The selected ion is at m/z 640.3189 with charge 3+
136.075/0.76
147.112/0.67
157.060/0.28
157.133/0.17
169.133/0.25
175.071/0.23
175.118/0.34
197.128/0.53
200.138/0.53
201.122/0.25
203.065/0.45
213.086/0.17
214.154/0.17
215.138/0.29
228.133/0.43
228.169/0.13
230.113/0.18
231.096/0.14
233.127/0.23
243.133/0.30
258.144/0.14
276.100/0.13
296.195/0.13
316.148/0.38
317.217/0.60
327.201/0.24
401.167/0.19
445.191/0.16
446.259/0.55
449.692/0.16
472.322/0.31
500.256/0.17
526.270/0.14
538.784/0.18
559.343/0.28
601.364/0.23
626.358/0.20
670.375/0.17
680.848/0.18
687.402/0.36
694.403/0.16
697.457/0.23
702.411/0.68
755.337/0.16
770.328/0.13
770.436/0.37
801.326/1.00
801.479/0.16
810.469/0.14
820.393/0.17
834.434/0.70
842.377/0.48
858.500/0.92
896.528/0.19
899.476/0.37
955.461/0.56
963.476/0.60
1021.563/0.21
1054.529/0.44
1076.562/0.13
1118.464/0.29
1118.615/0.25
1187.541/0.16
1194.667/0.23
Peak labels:
imm. Y	136.08
y1+	175.12
int(GVT)	258.14
b7++	401.17
b8++	449.69
y4+	472.32
b5+	526.27
y5+	601.36
y6+	702.41
b7+	801.33
y7+	801.48
y8+	858.50
y9+	1021.56
b10+	1118.46
y10+	1118.62
Interpretation: RPSANC[Carbamidomethyl]DPYGVTEALIR
Reliability: confident, 99%
Modified residues: carbamidomethylation on C6 | Molecular formula: C81H131N25O27S | Matched intensity: 29% | Bonds covered: 9 of 16 | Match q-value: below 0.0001 | From protein: Glutamine synthetase (GLUL, A0A671Z0C8) | Location: 341-357
Likely interfering peptide: SDLEM[Oxidation]QIEGLK (2+, m/z 639.82): y1+ 147.11, b2+ 203.07, b3+ 316.15, y3+ 317.22, b4+ 445.19, y4+ 446.26, y5+ 559.34, y6+ 687.40, y7+ 834.43, y8+ 963.48, y9+ 1076.56

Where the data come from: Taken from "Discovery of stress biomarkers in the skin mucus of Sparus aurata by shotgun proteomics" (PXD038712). organism=Sparus aurata. Enzyme used for proteolysis: trypsin. MS/MS acquired on Q Exactive.